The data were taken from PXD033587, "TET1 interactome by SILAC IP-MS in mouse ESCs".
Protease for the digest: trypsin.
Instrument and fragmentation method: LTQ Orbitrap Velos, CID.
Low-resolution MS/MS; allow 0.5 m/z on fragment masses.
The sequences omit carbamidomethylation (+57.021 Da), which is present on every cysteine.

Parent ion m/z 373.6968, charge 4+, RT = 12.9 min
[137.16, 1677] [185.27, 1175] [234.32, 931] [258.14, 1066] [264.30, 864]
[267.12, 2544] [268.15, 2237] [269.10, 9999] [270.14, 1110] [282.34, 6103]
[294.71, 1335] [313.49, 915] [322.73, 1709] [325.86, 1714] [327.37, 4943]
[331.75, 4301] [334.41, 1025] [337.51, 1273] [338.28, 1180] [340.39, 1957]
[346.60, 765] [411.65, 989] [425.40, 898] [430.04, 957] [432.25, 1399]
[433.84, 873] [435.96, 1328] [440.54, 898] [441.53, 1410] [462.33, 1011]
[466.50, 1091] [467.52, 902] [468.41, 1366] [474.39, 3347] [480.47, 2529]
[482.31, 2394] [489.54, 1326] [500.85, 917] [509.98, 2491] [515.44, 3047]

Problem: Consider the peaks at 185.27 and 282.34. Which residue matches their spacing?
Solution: The step is 97.07; proline (P) has residue mass 97.05 and matches it.

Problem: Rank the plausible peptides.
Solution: ADR[Label:13C(6)15N(4)]EEHTQPK[Label:13C(6)15N(2)]PR[Label:13C(6)15N(4)]
Assignment confidence: very strong
Next best: n/a

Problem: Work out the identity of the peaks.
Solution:
y1 185.27
y2 282.34
y4 515.44
y7²⁺ 441.53
y11³⁺ 474.39
b4 482.31
b7²⁺ 425.40
b8²⁺ 489.54
y2-H2O 264.30